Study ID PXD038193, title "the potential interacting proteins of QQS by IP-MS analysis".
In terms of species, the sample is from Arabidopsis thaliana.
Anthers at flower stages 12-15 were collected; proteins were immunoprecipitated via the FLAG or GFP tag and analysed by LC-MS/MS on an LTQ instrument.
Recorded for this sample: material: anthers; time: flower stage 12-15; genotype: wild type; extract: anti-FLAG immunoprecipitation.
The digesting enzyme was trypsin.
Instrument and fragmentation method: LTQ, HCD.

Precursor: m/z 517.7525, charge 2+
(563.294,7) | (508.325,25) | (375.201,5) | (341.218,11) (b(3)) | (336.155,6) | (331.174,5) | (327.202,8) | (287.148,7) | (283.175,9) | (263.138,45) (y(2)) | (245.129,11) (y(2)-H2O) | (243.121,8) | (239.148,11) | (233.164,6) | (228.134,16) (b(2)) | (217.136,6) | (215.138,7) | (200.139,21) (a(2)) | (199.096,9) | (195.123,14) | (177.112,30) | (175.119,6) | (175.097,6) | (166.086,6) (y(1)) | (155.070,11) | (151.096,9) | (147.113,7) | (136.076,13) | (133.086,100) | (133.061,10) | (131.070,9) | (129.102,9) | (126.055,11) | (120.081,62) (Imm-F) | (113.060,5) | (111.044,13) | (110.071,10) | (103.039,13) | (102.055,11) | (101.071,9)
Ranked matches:
1. NLLC(+57.02)PSSPF | highly likely, 95%
Modified residues: carbamidomethylation on C4 | Precursor mass error: +0.2 ppm | Backbone bonds with an ion: 4 of 8 | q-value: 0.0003 | Neutral mass: 1033.490 Da | Cleavage: one end was not made by the enzyme | Residues whose order the peaks leave open: N1-L2, C4-S7